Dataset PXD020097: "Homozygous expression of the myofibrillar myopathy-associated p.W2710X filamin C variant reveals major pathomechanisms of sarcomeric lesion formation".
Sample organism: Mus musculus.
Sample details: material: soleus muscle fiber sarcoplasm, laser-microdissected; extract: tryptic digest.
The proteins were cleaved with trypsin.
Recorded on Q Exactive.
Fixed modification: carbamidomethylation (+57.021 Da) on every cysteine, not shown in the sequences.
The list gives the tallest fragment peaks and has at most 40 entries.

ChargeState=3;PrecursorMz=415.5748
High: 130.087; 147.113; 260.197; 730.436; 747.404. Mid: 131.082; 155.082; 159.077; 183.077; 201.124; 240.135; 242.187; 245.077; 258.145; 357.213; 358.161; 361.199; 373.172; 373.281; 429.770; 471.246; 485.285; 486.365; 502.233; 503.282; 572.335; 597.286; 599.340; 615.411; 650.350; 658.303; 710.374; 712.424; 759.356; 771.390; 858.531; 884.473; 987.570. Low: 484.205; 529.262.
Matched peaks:
147.113 → y1 +K
260.197 → y2 +L
373.281 → y3 +I
486.365 → y4 +I
615.411 → y5 +E
730.436 → y6 +D
858.531 → y7 +K
429.770 → y7^2
987.570 → y8 +E
572.335 → y10^2 +GV
159.077 → b2 +TG
258.145 → b3 +V
759.356 → b7
130.087 → y1-NH3
242.187 → y2-H2O
712.424 → y6-H2O
485.285 → y8-H2O^2
240.135 → b3-H2O
131.082 → a2
245.077 → internal DE
357.213 → internal VEK
358.161 → internal DEI
373.172 → internal EKD
471.246 → internal DEII
Candidate peptides:
1. TGVEKDEIILK (very strong)
PTMs: none
Chemical formula: C55H97N13O19
Theoretical neutral mass: 1243.7024 Da
Matched intensity: 66%
Species: Mus musculus